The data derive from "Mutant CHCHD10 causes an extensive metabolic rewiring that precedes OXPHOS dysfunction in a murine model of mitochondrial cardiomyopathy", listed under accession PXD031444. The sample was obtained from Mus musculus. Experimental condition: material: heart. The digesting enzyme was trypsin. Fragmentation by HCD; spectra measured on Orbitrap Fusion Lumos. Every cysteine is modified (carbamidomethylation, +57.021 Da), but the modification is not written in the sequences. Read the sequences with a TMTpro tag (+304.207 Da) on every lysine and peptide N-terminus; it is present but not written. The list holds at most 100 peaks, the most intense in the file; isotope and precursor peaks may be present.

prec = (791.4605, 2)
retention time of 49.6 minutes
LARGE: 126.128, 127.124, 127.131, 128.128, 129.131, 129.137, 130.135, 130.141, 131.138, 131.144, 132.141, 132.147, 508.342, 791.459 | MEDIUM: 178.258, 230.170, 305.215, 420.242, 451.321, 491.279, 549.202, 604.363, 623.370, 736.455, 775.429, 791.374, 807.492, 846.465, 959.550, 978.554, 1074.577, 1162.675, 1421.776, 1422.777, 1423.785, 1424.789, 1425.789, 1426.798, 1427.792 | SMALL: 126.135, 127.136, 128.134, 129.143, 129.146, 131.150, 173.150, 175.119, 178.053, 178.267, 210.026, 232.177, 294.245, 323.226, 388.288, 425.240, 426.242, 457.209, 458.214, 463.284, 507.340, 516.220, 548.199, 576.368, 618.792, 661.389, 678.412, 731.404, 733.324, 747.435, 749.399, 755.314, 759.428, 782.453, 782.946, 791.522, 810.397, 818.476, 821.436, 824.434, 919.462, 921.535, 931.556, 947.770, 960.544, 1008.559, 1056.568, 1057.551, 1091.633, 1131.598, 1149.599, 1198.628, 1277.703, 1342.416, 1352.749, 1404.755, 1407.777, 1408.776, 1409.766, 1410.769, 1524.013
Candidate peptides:
- DALGNAIDGK: confident
Chemical formula: C56[13C]14H118N14[15N]4O22
Calculated mass: 1580.9019 Da
Precursor error: +2.9 ppm
Explained intensity: 80%
Protein match: ATP synthase F(1) complex subunit alpha, mitochondrial (Atp5f1a, Q03265)
Position in protein: 152-161
Species: Mus musculus
Observed mass: 1580.906 Da
Specificity: one end was not made by the enzyme
Stretches of unproven order: none
Ions assigned:
m/z 791.459: parent 2+
m/z 127.124: reporter ion
m/z 126.128: reporter ion
m/z 131.144: reporter ion
m/z 129.137: reporter ion
m/z 130.135: reporter ion
m/z 131.138: reporter ion
m/z 508.342: y2
m/z 127.131: reporter ion
m/z 132.147: reporter ion
m/z 130.141: reporter ion
m/z 129.131: reporter ion
m/z 132.141: reporter ion
m/z 128.128: reporter ion
m/z 420.242: b1
m/z 1074.577: b8
m/z 846.465: b6
m/z 491.279: b2
m/z 623.370: y3
m/z 604.363: b3
m/z 775.429: b5
m/z 978.554: y7
m/z 959.550: b7
m/z 305.215: cleaved tag
m/z 1162.675: y9
m/z 736.455: y4
m/z 807.492: y5
m/z 451.321: y1
m/z 576.368: a3
m/z 661.389: b4
m/z 1091.633: y8
m/z 921.535: y6
m/z 782.946: parent-NH3 2+
m/z 747.435: a5
m/z 463.284: a2
m/z 782.453: parent-H2O 2+
m/z 931.556: a7
m/z 128.134: reporter ion
m/z 1131.598: b9
m/z 818.476: a6
m/z 1057.551: b8-NH3
m/z 129.143: reporter ion
m/z 126.135: reporter ion
m/z 127.136: reporter ion
m/z 1056.568: b8-H2O
m/z 129.146: reporter ion
m/z 131.150: reporter ion